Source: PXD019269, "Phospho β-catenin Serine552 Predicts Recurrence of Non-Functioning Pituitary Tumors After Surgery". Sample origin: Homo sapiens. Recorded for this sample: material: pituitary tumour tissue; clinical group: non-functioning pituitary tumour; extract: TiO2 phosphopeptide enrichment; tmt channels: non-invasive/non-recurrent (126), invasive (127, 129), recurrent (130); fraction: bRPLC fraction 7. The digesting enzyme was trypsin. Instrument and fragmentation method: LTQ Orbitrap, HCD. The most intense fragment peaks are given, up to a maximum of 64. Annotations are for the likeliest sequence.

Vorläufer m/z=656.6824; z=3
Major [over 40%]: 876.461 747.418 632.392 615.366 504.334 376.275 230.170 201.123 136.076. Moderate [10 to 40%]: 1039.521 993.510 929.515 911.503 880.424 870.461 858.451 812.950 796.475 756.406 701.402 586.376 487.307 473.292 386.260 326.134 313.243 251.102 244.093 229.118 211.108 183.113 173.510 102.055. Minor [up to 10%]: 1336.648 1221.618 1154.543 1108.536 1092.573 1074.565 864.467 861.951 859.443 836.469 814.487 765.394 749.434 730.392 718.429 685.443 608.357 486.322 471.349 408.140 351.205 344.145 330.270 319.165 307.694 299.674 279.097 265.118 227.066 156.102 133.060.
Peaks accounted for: y1 +K(tmt) 376.275, y2 +Q 504.334, y3 +Q 632.392, y4 +D 747.418, y5 +E 876.461, y6 +Y 1039.521, y7 +D 1154.543, y8 2+ +K(tmt) 756.406, y9 2+ +L 812.950, y10 2+ +D 870.461, b2 +EV 229.118, b3 +D 344.145, b5 +LK(tmt) 814.487, b6 +D 929.515, b7 +Y 1092.573, b8 +E 1221.618, b9 +D 1336.648, y2-H2O 486.322, y2-NH3 487.307, y3-NH3 615.366, y4-NH3 730.392, y5-H2O 858.451, y5-NH3 859.443, y10-NH3 2+ 861.951, b2-H2O 211.108, b3-H2O 326.134, b5-H2O 796.475, b6-H2O 911.503, b7-H2O 1074.565, a1 102.055, a2 201.123, int(DQ) 244.093, int(DY-CO) 251.102, int(DY) 279.097, int(DYE) 408.140, int(LK(tmt)) 471.349, int(K(tmt)D) 473.292, int(DLK(tmt)) 586.376, int(VDLK(tmt)) 685.443, int(DLK(tmt)D) 701.402, int(LK(tmt)DY) 749.434, int(K(tmt)DYE) 765.394, immonium Y 136.076, cleaved tag 230.170
Putative peptide: EVDLK(tmt)DYEDQQK(tmt) 0.99
Modified residues: a TMT 6/10/11-plex tag on K5 and a TMT 6/10/11-plex tag on K12
Protein: Fibrinogen alpha chain (FGA, P02671)
Residues: 191-202
Protein's organism: Homo sapiens